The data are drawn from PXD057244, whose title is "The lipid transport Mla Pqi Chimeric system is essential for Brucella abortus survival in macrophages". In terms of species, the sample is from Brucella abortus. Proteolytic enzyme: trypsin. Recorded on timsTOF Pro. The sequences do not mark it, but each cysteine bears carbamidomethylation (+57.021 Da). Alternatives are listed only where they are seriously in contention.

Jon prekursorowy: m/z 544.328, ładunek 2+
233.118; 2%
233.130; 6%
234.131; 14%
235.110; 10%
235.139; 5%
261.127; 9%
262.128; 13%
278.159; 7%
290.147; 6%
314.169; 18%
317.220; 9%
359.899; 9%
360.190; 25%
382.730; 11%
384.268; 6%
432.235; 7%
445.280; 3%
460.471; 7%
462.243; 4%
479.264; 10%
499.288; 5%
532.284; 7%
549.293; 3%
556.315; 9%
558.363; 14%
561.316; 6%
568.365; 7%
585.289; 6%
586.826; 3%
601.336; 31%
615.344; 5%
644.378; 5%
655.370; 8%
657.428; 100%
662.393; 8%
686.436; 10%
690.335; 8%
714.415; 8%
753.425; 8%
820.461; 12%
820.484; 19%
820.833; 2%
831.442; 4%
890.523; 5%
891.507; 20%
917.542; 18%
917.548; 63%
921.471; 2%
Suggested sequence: AVPYVLGALGK
Reliability: confident
PTMs: none; Chemical formula: C52H86N12O13; Calculated mass: 1086.6437 Da; Cleavages seen: 6 of 10; Protein match: Phosphatidate cytidyltransferase (BruAb1_1156, Q57CY9); Residues: 110-120; Neutral mass: 1086.641 Da
Explained peaks:
  317.22 y3
  445.28 y5
  558.36 y6
  601.34 internal-PYVLGA
  657.43 y7
  753.43 b8-H2O
  820.48 y8
  917.55 y9